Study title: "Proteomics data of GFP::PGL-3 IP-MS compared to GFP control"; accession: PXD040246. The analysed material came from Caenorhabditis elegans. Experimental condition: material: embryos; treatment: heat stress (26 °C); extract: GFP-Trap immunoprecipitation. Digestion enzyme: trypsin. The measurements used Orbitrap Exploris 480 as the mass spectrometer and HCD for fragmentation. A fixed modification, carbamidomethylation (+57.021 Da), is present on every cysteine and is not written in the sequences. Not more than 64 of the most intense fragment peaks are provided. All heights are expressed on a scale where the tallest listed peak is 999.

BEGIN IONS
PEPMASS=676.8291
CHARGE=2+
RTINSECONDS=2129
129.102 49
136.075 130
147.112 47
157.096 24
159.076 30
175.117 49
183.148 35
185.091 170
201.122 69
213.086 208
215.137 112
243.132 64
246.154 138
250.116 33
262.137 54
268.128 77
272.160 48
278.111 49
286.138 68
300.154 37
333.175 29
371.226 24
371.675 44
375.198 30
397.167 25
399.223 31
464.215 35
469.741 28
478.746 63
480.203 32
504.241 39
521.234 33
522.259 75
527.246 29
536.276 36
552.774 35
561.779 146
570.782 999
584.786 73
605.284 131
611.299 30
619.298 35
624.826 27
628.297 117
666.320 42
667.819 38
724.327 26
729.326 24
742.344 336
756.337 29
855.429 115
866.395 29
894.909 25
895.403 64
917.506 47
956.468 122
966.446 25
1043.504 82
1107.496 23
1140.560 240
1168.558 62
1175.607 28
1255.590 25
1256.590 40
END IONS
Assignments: 175.117: y1 | 246.154: y2 | 375.198: y3 | 504.241: y4 | 605.284: y5 | 742.344: y6 | 371.675: y6(2+) | 855.429: y7 | 956.468: y8 | 478.746: y8(2+) | 1043.504: y9 | 522.259: y9(2+) | 1140.560: y10 | 570.782: y10(2+) | 1255.590: y11 | 628.297: y11(2+) | 213.086: b2 | 397.167: b4 | 611.299: b6 | 1107.496: b10 | 724.327: y6-18 | 469.741: y8-18(2+) | 561.779: y10-18(2+) | 619.298: y11-18(2+) | 480.203: b5-18 | 185.091: a2 | 667.819: precursor-18(2+) | 215.137: int. TL | 268.128: int. PST-18 | 286.138: int. PST | 399.223: int. PSTL | 536.276: int. PSTLH
Sequence: PDPSTLHTEEAR - 0.90
Mods: none
Precursor mass error: +5.1 ppm
From protein: Lysine--tRNA ligase (kars-1, Q22099)
Residues: 389-400
Peptide ends: one end was not made by the enzyme